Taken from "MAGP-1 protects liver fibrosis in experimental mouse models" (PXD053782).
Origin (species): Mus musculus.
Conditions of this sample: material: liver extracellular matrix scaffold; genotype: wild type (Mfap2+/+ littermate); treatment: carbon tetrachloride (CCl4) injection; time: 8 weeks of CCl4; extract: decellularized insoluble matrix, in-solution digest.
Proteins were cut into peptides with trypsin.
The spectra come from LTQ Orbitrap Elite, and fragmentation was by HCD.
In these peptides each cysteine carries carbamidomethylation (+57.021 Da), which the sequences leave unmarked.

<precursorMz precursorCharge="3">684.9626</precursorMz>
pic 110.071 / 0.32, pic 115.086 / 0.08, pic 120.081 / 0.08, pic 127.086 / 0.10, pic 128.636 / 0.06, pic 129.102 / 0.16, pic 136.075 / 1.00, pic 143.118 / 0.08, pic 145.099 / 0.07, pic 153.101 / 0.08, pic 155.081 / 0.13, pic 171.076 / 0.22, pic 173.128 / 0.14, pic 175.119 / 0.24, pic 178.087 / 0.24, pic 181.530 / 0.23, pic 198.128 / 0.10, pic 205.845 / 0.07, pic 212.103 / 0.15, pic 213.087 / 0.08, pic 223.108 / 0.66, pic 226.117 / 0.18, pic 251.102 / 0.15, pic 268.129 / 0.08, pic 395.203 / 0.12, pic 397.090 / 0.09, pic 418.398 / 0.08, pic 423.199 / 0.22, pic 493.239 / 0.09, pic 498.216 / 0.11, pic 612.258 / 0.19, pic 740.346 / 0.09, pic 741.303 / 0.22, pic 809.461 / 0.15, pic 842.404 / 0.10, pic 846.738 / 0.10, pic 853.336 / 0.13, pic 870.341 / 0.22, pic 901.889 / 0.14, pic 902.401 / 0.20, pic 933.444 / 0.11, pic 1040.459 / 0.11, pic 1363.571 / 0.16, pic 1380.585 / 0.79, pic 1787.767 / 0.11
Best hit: YSPSTHPNEGLEENYCR [almost certain]
Modifications: only the fixed ones; Chemical formula: C86H125N25O32S; Error: +0.8 ppm; Residues the ladder does not order: Y1-S2, P3-H6, P7-E9, G10-L11, Y15-C16
Peaks accounted for:
- y1, 175.119
- y3, 498.216
- y4, 612.258
- y5, 741.303
- y6, 870.341
- y8, 1040.459
- y11, 1380.585
- y15^2+, 901.889
- b2, 251.102
- y11-17, 1363.571
- a2, 223.108
- int(PN), 212.103
- int(PSTH), 423.199
- imm(H), 110.071
- imm(Y), 136.075